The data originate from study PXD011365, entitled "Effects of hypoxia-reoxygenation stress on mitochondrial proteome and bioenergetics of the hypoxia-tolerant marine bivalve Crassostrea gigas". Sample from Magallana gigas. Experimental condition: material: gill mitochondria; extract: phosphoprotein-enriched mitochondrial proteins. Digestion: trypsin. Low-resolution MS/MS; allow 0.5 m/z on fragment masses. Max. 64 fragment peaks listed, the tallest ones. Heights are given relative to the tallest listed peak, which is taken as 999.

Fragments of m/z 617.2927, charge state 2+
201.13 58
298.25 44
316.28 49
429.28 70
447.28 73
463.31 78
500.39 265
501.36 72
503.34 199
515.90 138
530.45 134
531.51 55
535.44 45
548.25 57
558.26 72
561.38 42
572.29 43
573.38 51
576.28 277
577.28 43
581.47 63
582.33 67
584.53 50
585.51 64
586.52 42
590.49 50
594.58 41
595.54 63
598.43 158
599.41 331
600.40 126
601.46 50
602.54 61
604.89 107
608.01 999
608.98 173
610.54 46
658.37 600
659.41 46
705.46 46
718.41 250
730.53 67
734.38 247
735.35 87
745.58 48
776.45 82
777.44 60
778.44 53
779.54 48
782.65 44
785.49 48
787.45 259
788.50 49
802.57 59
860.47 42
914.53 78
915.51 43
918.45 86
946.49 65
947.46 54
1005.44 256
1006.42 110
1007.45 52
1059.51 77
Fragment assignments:
561.38 → y5
658.37 → y6 +P
787.45 → y7 +E
918.45 → y8 +M
1005.44 → y9 +S
503.34 → y9^2+
316.28 → b3 +DIS
447.28 → b4 +M
576.28 → b5 +E
946.49 → b9
1059.51 → b10 +L
298.25 → b3-H2O
429.28 → b4-H2O
558.26 → b5-H2O
201.13 → a2
548.25 → a5
608.01 → prec-H2O^2+
577.28 → b5 13C
659.41 → y6 13C
788.50 → y7 13C
1006.42 → y9 13C
Sequence: DISMEPSDALR [confident]
Mods: none | Formula: C50H84N14O20S | Theoretical neutral mass: 1232.5707 Da | Precursor mass error: +0.1 ppm | Share of listed intensity explained: 48% | Neutral mass: 1232.571 Da